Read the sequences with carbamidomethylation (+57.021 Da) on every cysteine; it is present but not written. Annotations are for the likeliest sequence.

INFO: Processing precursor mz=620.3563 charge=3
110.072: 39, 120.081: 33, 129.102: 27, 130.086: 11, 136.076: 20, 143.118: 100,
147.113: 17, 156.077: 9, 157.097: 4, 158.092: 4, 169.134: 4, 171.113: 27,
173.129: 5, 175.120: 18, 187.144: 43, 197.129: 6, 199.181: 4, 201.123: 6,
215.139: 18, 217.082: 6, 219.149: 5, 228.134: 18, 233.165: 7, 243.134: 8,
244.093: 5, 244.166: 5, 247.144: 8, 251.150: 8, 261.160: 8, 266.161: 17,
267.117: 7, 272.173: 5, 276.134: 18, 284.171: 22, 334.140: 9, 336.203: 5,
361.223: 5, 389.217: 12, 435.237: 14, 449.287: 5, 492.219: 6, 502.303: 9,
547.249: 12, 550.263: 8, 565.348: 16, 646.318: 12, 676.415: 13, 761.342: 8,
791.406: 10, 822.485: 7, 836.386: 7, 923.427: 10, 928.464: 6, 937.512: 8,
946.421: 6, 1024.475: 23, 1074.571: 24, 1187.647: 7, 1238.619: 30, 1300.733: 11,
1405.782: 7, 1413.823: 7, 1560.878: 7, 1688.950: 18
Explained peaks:
  147.113 y(1)
  284.171 y(2)
  565.348 y(5)
  822.485 y(7)
  937.512 y(8)
  1074.571 y(9)
  1187.647 y(10)
  1300.733 y(11)
  1413.823 y(12)
  1560.878 y(13)
  1688.950 y(15)
  171.113 b(2)
  228.134 b(3)
  129.102 y(1)-H2O
  130.086 y(1)-NH3
  266.161 y(2)-H2O
  143.118 a(2)
  157.097 VG internal
  233.165 FI-CO internal
  251.150 LH internal
  261.160 FI internal
  276.134 GAF internal
  389.217 GAFI internal
  110.072 H immonium
  120.081 F immonium
Rank 1: AVGAFILLHDKEPAIHK
How sure: 0.99
Calculated mass: 1858.0465 Da
Error: +0.3 ppm
Explained intensity: 55%
Cleavages seen: 12 of 16
Protein's organism: Spodoptera frugiperda
Measured neutral mass: 1858.047 Da
Order taken from the database: A1-V2, K11-E12, P13-I15

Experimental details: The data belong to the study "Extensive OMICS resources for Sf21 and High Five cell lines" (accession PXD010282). Species listed for the study: Spodoptera frugiperda and Trichoplusia ni. Sample details: strain: Sf21; material: cells; extract: tryptic peptides, high pH reversed-phase prefractionated; method: MaxQuant Andromeda peak list, HCD FTMS. The protease here was trypsin. Multiply charged fragments may be listed at their singly charged m/z, since the data were charge-deconvoluted.